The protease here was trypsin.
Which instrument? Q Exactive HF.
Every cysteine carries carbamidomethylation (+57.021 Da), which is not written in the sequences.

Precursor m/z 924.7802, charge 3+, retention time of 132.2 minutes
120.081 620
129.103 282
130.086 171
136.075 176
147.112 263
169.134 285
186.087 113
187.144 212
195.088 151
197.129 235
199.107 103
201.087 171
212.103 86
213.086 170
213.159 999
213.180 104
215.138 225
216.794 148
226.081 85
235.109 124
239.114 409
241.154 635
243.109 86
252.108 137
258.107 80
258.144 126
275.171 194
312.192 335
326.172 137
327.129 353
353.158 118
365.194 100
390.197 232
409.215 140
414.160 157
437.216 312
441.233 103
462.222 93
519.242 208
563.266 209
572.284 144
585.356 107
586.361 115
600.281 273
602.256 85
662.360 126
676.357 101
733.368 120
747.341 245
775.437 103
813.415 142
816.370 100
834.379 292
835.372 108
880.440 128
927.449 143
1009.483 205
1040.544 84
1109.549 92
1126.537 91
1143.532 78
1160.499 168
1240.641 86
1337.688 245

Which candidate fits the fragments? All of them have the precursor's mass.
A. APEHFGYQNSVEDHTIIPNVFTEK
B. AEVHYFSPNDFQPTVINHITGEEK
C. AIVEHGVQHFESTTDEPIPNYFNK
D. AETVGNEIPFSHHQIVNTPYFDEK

Answer: B (AEVHYFSPNDFQPTVINHITGEEK).

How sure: 99%
Annotated peaks: 120.081 Imm-F; 129.103 y1-H2O; 130.086 y1-NH3; 136.075 Imm-Y; 147.112 y1; 201.087 b2; 258.144 y2-H2O; 327.129 PND internal; 365.194 INH internal; 414.160 SPND internal; 437.216 b4; 462.222 y4; 563.266 y5; 572.284 a5; 600.281 b5; 602.256 PNDFQ internal; 662.360 PTVINH internal; 676.357 y6; 747.341 b6; 813.415 y7; 816.370 b7-H2O; 834.379 b7; 927.449 y8; 1040.544 y9; 1160.499 b10; 1240.641 y11; 1337.688 y12